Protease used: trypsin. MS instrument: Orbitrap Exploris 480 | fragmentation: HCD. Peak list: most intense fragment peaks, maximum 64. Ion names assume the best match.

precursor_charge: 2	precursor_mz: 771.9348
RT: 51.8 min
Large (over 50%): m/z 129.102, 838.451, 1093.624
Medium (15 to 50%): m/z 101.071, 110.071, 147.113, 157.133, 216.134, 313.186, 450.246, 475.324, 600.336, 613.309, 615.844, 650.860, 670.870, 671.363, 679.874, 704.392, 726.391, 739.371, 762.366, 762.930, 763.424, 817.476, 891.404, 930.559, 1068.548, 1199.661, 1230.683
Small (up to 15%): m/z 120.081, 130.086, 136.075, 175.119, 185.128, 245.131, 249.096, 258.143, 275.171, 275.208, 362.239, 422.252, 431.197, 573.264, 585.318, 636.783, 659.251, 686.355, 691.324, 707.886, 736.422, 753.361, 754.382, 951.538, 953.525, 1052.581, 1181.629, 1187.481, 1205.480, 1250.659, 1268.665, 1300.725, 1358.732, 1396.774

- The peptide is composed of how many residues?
  It contains 13 residues.

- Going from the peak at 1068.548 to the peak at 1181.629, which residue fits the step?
  The spacing comes out at 113.081. That corresponds to leucine or isoleucine (L/I), residue mass 113.084.

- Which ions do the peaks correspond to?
  101.071 = imm. Q | 110.071 = imm. H | 129.102 = y1-H2O | 130.086 = y1-NH3 | 136.075 = imm. Y | 147.113 = y1 | 157.133 = a2 | 185.128 = b2 | 216.134 = SK internal | 275.208 = y2 | 313.186 = b3 | 362.239 = y3 | 422.252 = a4 | 450.246 = b4 | 475.324 = y4 | 585.318 = a5 | 613.309 = b5 | 615.844 = y10 2+ | 670.870 = y11-H2O 2+ | 671.363 = y11-NH3 2+ | 679.874 = y11 2+ | 704.392 = y6 | 726.391 = b6 | 736.422 = y12 2+ | 762.930 = prec-H2O 2+ | 763.424 = prec-NH3 2+ | 817.476 = y7 | 930.559 = y8 | 953.525 = b8 | 1068.548 = b9 | 1093.624 = y9 | 1181.629 = b10 | 1230.683 = y10 | 1250.659 = b11-H2O | 1268.665 = b11 | 1358.732 = y11

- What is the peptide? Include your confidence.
  AIQHYLLNDLSKK [99%]

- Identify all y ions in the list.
  y1, y2, y3, y4, y6, y7, y8, y9, y10, y11 and y12.

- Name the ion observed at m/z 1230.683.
  m/z 1230.683: y10, the last 10 residues (HYLLNDLSKK), charge 1+.

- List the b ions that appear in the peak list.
  b2, b3, b4, b5, b6, b8, b9, b10 and b11.

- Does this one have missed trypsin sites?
  1, located after K12.